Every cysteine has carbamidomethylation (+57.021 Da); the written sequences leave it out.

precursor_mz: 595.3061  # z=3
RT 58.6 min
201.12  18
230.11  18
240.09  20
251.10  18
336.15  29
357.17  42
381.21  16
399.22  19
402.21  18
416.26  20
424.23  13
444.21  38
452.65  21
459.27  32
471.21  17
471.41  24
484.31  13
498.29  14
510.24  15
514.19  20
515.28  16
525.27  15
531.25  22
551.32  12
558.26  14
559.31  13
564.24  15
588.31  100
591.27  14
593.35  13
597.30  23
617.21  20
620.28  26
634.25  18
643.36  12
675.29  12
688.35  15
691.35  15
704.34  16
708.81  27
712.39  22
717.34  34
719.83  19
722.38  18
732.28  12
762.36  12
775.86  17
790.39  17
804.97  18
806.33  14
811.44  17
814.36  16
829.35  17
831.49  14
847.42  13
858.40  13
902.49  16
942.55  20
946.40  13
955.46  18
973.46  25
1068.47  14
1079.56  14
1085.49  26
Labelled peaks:
y4+	459.27
y5+ +E	588.31
y6+ +E	717.34
y8+ +QQ	973.46
b5+	498.29
b8+ +ALE	811.44
y8-H2O+	955.46
y9-NH3+	1085.49
b6-H2O+	551.32
int. VLDA	399.22
Peptide call: GIVLDALEQQEEGINR
Confidence: 80%
Could also be: something else, probability 20%

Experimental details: The sample was prepared from Homo sapiens. Sample conditions: material: esophagogastric junction tissue. The sample was digested using trypsin. Instrument = autoflex.